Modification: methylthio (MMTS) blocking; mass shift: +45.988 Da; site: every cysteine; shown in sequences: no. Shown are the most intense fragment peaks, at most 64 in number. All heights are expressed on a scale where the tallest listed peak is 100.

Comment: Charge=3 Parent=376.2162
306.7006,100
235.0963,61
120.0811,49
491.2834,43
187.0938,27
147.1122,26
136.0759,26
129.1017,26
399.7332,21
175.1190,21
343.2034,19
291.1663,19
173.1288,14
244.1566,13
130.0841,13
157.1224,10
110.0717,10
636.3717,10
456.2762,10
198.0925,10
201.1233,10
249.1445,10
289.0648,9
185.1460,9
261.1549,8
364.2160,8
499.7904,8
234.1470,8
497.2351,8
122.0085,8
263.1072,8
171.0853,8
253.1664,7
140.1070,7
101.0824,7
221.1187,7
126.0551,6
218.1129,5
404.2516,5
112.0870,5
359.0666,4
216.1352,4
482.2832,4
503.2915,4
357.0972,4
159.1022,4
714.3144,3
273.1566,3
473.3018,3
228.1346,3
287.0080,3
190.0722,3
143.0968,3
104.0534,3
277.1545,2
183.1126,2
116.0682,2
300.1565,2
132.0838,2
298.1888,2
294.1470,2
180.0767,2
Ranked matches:
1) QSLADLRPAR [very high]
Modifications: none | Precursor mass error: +1.2 ppm | Matched intensity: 25% | Taxon: Gallus gallus | Observed mass: 1125.627 Da
Fragment matches: 175.1190 y1, 306.7006 y5++, 364.2160 y6++, 399.7332 y7++, 456.2762 y8++, 499.7904 y9++, 482.2832 y4-NH3, 298.1888 y5-NH3++, 497.2351 b5-H2O, 300.1565 int(LAD), 112.0870 imm(R-NH3)

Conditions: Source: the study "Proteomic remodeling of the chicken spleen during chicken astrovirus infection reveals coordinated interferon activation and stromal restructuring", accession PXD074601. Organism of origin: Gallus gallus. Sample conditions: strain: specific-pathogen-free White Leghorn; material: spleen; time: 4 days post-infection. The peptides result from digestion with trypsin. Spectra were acquired on Q Exactive.